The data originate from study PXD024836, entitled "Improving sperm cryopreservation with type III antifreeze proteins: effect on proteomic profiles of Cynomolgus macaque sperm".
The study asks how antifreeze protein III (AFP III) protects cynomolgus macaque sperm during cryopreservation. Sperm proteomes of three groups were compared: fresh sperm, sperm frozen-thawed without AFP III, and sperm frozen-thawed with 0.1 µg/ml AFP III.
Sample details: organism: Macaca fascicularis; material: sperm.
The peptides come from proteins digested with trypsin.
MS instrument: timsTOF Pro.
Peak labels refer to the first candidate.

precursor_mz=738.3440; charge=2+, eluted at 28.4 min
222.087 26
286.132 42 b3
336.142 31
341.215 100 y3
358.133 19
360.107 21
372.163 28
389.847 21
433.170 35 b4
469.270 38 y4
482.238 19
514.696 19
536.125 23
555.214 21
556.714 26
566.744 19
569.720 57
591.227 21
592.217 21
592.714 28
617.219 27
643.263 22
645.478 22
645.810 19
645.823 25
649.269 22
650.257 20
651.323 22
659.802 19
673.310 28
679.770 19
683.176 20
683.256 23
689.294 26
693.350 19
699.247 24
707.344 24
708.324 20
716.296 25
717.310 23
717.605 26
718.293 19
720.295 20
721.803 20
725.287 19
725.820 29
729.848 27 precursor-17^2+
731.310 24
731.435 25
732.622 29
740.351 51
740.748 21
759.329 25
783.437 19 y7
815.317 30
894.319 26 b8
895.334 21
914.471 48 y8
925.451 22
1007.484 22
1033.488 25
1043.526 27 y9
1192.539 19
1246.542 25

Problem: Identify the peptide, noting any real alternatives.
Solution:
1. DAVM[Oxidation]EMNSIQPPK (99%)

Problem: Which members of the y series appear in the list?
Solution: y3, y4, y7, y8 and y9.

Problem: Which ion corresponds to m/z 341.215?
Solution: Ion: y3. m/z: 341.215. Corresponds to the last 3 residues (PPK), charge 1+.

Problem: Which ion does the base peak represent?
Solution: mz=341.215; ion=y3; description=the last 3 residues (PPK), charge 1+